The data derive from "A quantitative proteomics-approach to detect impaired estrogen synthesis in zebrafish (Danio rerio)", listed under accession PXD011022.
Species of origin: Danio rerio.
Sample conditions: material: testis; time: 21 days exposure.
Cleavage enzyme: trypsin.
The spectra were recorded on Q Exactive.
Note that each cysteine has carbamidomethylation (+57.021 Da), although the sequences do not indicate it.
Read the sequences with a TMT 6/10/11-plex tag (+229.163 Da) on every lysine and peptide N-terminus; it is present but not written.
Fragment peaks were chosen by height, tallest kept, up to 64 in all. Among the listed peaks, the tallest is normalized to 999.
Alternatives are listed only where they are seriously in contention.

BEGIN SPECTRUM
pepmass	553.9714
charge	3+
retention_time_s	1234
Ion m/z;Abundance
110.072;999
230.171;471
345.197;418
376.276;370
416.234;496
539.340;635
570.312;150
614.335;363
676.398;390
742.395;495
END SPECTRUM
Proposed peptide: DAPTQLEHYK
Reliability: 0.99
Elemental formula: C69[13C]8H120N16[15N]2O22
Monoisotopic mass: 1658.9034 Da
Share of listed intensity explained: 97%
Cleavages seen: 7 of 9
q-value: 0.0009
From protein: Apolipoprotein A-Ia (apoa1a, O42363)
Protein positions: 24-33
Species: Danio rerio
Fragment matches:
110.07: Imm-H
230.17: tag ion
345.20: b1+
376.28: y1+
416.23: b2+
539.34: y2+
614.34: b4+
676.40: y3+
742.40: b5+